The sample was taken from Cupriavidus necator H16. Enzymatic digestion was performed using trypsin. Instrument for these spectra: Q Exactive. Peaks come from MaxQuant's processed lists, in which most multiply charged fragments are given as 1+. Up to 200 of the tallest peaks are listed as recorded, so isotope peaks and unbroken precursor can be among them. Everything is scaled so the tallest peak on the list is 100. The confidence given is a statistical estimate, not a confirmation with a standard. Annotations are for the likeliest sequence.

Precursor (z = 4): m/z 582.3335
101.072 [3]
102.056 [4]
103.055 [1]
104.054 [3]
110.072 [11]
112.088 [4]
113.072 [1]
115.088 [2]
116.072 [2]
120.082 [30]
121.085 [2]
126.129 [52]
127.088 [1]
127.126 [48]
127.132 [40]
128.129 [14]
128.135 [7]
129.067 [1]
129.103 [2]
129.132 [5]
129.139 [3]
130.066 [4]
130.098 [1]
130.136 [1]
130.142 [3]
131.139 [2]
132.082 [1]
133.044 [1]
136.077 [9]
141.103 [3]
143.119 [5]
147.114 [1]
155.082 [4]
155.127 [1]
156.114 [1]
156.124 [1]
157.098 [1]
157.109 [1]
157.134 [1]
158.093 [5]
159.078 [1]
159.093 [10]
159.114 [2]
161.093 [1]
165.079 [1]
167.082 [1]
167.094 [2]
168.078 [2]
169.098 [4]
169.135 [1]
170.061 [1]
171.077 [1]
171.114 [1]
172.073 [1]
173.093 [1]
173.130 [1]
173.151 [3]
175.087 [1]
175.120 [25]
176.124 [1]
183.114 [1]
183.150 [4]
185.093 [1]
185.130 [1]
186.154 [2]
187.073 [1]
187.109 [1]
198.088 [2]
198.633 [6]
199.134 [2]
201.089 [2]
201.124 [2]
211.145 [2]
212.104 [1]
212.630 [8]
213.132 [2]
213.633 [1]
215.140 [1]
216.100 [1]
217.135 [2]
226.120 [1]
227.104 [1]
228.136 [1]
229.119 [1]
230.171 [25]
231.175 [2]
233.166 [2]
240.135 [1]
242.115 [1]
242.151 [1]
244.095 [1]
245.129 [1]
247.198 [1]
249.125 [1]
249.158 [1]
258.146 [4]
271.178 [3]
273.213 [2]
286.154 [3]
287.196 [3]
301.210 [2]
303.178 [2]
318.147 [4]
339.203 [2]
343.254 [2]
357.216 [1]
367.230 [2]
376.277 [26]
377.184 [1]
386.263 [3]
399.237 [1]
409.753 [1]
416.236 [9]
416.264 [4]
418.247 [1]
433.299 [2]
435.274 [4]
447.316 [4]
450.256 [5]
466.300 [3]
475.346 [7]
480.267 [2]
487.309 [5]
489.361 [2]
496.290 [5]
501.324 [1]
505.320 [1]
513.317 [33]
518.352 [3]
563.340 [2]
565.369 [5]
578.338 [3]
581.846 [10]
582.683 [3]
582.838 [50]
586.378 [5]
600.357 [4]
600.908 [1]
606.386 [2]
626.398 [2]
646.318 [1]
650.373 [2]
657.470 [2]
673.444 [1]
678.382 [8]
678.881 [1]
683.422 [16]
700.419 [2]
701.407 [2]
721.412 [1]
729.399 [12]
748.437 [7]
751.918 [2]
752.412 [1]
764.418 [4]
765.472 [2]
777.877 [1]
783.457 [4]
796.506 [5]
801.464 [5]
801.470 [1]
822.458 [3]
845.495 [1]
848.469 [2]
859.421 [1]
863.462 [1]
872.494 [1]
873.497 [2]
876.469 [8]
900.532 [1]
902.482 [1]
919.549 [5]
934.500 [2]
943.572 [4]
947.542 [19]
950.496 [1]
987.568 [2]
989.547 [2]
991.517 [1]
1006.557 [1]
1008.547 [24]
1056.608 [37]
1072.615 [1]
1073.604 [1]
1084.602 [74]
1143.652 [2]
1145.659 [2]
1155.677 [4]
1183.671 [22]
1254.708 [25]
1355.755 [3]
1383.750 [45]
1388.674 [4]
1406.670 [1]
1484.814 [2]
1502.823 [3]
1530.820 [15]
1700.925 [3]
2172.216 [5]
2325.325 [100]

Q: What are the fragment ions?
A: 175.120 [y1 +R], 303.178 [y2 +Q], 416.264 [y3 +L], 513.317 [y4 +P], 626.398 [y5 +I], 683.422 [y6 +G], 796.506 [y7 +L], 943.572 [y8 +F], 1072.615 [y9 +E], 1143.652 [y10 +A], 301.210 [b1 +[TMT6plex]-A], 409.753 [b3++ +K[TMT6plex]C[Carbamidomethyl]], 947.542 [b4 +E], 1084.602 [b5 +H], 1183.671 [b6 +V], 1254.708 [b7 +A], 1383.750 [b8 +E], 1530.820 [b9 +F], 822.458 [b10++ +L], 1700.925 [b11 +G], 157.109 [y1-H2O], 158.093 [y1-NH3], 286.154 [y2-NH3], 399.237 [y3-NH3], 496.290 [y4-NH3], 801.470 [b3-NH3], 273.213 [a1], 919.549 [a4], 1056.608 [a5], 1155.677 [a6], 1355.755 [a8], 1502.823 [a9], 143.119 [internal VA-CO], 171.114 [internal VA], 173.093 [internal AE-CO], 183.150 [internal IP-CO], 201.089 [internal AE], 211.145 [internal IP], 242.151 [internal LQ], 339.203 [internal PLQ], 101.072 [immonium Q], 102.056 [immonium E], 110.072 [immonium H], 112.088 [immonium R-NH3], 120.082 [immonium F], 133.044 [immonium C(cam)], 230.171 [cleaved tag], 126.129 [reporter ion], 127.126 [reporter ion], 127.132 [reporter ion], 128.129 [reporter ion], 128.135 [reporter ion], 129.132 [reporter ion], 129.139 [reporter ion], 130.136 [reporter ion], 130.142 [reporter ion], 131.139 [reporter ion], 121.085 [immonium F 13C], 176.124 [y1 13C], 231.175 [cleaved tag 13C]

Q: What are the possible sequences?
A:
  [TMT6plex]-AK[TMT6plex]C[Carbamidomethyl]EHVAEFLGIPLQR (firm, 99%)

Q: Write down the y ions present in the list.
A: y1, y2, y3, y4, y5, y6, y7, y8, y9 and y10.

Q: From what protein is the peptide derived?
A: Proline--tRNA ligase (proS, Q0K6Q0), residues 261 to 276.

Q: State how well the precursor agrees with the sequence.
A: +0.7 ppm, based on a calculated m/z of 582.3331.